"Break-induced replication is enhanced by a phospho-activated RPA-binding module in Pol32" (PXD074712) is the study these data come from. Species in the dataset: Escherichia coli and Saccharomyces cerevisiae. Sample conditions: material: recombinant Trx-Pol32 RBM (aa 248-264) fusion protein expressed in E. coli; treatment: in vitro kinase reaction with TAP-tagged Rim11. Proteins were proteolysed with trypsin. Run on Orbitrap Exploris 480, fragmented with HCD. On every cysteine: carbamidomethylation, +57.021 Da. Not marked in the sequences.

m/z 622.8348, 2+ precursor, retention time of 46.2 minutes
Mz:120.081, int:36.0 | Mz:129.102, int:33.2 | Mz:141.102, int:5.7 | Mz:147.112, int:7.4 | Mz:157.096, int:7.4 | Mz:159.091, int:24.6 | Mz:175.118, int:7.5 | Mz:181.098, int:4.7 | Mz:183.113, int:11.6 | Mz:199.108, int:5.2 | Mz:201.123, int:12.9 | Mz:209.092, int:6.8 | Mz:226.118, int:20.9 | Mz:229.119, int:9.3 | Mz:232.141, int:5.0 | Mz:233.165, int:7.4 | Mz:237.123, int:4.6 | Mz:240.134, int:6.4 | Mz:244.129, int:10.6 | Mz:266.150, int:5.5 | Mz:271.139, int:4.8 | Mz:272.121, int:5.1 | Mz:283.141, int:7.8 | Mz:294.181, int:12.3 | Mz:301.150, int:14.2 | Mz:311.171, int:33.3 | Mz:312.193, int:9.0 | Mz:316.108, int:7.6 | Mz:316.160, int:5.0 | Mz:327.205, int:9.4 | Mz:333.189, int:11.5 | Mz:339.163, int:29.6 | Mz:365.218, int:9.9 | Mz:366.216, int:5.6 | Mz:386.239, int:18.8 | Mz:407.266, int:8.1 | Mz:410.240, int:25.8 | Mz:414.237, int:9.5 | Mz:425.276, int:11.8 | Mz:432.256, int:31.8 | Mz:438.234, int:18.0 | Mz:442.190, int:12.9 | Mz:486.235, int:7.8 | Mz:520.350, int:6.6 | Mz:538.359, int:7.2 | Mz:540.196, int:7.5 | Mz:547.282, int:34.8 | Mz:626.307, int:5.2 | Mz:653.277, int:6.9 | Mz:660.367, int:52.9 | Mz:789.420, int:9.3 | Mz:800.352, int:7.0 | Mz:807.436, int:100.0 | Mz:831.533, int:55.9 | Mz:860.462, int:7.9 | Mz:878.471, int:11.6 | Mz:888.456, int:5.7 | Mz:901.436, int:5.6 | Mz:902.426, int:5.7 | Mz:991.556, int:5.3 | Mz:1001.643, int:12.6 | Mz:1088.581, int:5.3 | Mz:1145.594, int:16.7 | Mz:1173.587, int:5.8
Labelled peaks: y1 +R (175.12) | y2 +G (232.14) | y3 +T (333.19) | y4 +V (432.26) | y5 +D (547.28) | y6 +L (660.37) | y7 +F (807.44) | y8 +A (878.47) | y9 +L (991.56) | y10 +N[Ammonia-loss] (1088.58) | y11 +G (1145.59) | b2 +VG (157.10) | b5 +N[Ammonia-loss]LA (438.23) | y3-NH3 (316.16) | y7-H2O (789.42) | y8-H2O (860.46) | a2 (129.10) | a3 (226.12) | a5 (410.24) | VT-H2O internal (183.11) | VT internal (201.12) | LD internal (229.12) | imm F (120.08)
Hits:
#1 VGN[Ammonia-loss]LAFLDVTGR (confidence 0.75)